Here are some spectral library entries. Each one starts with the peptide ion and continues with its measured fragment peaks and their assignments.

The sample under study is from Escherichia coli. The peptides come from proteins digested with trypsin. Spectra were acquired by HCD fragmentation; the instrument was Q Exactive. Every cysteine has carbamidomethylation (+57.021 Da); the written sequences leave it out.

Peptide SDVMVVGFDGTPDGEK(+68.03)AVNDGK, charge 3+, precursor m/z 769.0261
120.081	32	Imm-F
129.103	19	y1-H2O
136.076	6	?
141.103	6	?
147.113	19	y1
152.107	100	?
159.092	17	?
169.098	6	?
169.134	7	?
175.071	7	a2
175.119	29	?
177.102	6	internal GF-CO
201.124	23	?
203.066	29	b2
203.122	17	internal VM-CO
204.135	33	y2
205.097	14	internal GF
213.087	14	internal PD
229.118	6	?
231.117	27	internal VM
271.141	11	?
274.142	7	a3
284.125	8	b3-H2O
302.136	89	b3
319.164	22	y3
320.125	12	internal GFD
330.186	14	internal VMV
399.153	16	internal PDGE
401.204	13	?
416.180	18	y4-NH3
419.194	7	internal VGFD
433.175	22	b4
433.205	30	y4
435.146	9	?
487.224	7	?
504.253	7	?
514.232	7	b5-H2O
532.256	52	?
533.251	14	?
563.307	8	?
564.280	7	?
590.286	16	y11-H2O++
599.291	72	y11++
603.307	44	y6
627.827	98	?
631.314	6	b6
666.308	18	internal PDGEK(+68.03)A
738.372	15	?
747.876	15	?
759.905	16	?
760.383	22	?
760.873	26	?
761.374	30	?
765.370	6	?
785.496	6	?
799.430	23	y7
856.527	46	?
955.591	28	?
985.494	22	y9
1100.522	17	y10
1103.610	7	?
1179.559	8	y11-H2O
1197.574	65	y11
1381.685	7	?
Chance of being right: 0.99

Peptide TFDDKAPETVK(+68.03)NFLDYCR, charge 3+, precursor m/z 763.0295
101.071	4	?
120.081	18	Imm-F
129.103	14	?
136.076	6	Imm-Y
147.113	5	?
152.107	100	?
169.134	7	?
171.149	12	?
175.119	12	y1
199.144	7	?
199.181	51	?
213.160	3	?
221.129	46	a2
227.176	70	?
234.124	4	?
237.123	3	?
244.166	23	?
249.124	10	b2
266.150	3	?
308.161	6	?
310.140	4	?
311.172	11	?
315.202	13	?
318.122	4	y2-NH3
326.171	5	?
326.244	22	?
335.149	7	y2
359.155	3	internal DDK
364.150	4	b3
412.182	3	?
425.239	4	?
426.236	4	internal KAPE
430.191	5	internal DDKA
444.247	8	?
479.178	4	b4
498.212	29	y3
543.318	5	?
607.272	5	b5
613.240	21	y4
623.326	3	?
630.346	17	?
660.300	6	b6-H2O
678.309	20	b6
726.324	29	y5
777.415	21	?
788.379	3	?
873.394	20	y6
970.410	6	y7-NH3
972.466	6	?
973.534	16	?
987.437	41	y7
1004.400	5	?
1005.449	8	b9
1084.569	4	?
1086.503	3	b10-H2O
1102.580	29	?
1104.525	8	b10
1117.485	4	?
1121.550	7	?
1166.532	4	y8-NH3
1183.557	18	y8
1201.649	31	?
1300.715	19	?
1609.741	3	?
Chance of being right: 0.99

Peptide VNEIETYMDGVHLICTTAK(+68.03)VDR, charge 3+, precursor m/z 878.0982
102.055	9	Imm-E
110.072	37	Imm-H
120.081	8	?
129.102	8	?
136.076	20	Imm-Y
152.107	28	?
169.097	20	?
175.119	37	y1
186.124	11	a2
197.092	26	b2-NH3
197.129	10	?
214.119	88	b2
215.140	19	internal EI-CO
216.098	12	internal NE-CO
223.155	6	internal HL-CO
225.123	6	internal EI-H2O
226.083	12	internal NE-H2O
229.100	9	?
243.134	17	internal EI
244.093	44	internal NE
251.151	12	internal HL
290.147	8	y2
294.156	9	internal GVH
298.140	7	?
312.155	8	?
315.167	7	a3
326.135	21	b3-NH3
343.161	100	b3
357.177	16	internal NEI
372.177	7	internal EIE
389.215	8	y3
393.212	8	?
407.240	7	internal GVHL
411.224	24	internal K(+68.03)VD
428.251	6	a4
439.220	6	b4-NH3
443.196	12	?
456.247	7	b4
585.368	6	?
626.352	15	?
656.375	9	y5
691.367	33	y11++
757.420	9	y6
769.414	19	y13++
826.924	9	y14++
858.470	14	y7
892.445	17	y15++
917.422	6	?
933.373	6	?
973.975	16	y16++
1018.498	55	y8
1024.502	26	y17++
1046.462	8	?
1080.017	15	y18-H2O++
1089.023	36	y18++
1131.583	58	y9
1145.566	12	y19++
1159.544	8	?
1210.090	8	y20++
1211.081	11	?
1244.667	37	y10
1381.728	39	y11
1537.832	7	?
1652.848	8	y14
Chance of being right: 0.99